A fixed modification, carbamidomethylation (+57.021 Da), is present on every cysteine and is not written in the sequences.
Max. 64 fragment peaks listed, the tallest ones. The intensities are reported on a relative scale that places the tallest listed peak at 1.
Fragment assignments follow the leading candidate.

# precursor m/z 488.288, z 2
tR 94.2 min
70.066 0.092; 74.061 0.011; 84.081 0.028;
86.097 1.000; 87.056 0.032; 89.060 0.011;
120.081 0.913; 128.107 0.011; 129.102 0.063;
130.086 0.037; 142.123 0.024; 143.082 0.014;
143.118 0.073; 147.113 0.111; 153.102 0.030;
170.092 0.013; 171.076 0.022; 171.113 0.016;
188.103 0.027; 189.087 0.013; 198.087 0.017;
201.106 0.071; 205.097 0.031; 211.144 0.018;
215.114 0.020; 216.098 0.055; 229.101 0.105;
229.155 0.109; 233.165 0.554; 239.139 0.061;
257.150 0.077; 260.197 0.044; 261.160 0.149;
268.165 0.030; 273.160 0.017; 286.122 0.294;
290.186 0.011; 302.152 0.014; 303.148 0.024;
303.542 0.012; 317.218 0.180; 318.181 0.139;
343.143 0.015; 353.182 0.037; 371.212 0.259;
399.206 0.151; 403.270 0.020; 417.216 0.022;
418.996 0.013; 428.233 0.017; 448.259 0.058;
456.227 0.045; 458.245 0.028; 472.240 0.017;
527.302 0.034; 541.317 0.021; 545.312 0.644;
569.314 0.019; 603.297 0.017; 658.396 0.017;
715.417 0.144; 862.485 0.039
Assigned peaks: 147.113 y1 | 260.197 y2 | 317.218 y3 | 448.259 y4 | 545.312 y5 | 273.160 y5 2+ | 658.396 y6 | 715.417 y7 | 862.485 y8 | 261.160 b2 | 318.181 b3 | 129.102 y1-H2O | 130.086 y1-NH3 | 233.165 a2 | 290.186 a3 | 143.118 internal GI-CO | 171.113 internal GI | 201.106 internal PM-CO | 205.097 internal FG | 211.144 internal IP | 229.101 internal PM | 268.165 internal GIP | 286.122 internal PMG | 302.152 internal MGI | 399.206 internal GIPM | 70.066 immonium P | 84.081 immonium K-NH3 | 86.097 immonium L/I | 120.081 immonium F
First choice: LFGIPMGIK (secure)
PTMs: none
Formula: C47H78N10O10S
Intensity explained: 81%
Bonds covered: 8 of 8
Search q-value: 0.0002
Observed mass: 974.561 Da

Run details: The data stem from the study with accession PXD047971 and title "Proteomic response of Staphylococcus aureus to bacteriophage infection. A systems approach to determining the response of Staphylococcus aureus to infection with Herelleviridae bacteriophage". The sample derives from Staphylococcus aureus. Cells were lysed with lysostaphin and deoxycholate, reduced with TCEP, alkylated with chloroacetamide, precipitated with chloroform-methanol, digested with trypsin and desalted on C18. Analysis was by nanoLC reversed-phase C18 on a Q Exactive HF-X with nano-ESI. Conditions of this sample: strain: SA191REV (sequence type 239); material: cells; medium: LB. The enzyme used for digestion was trypsin.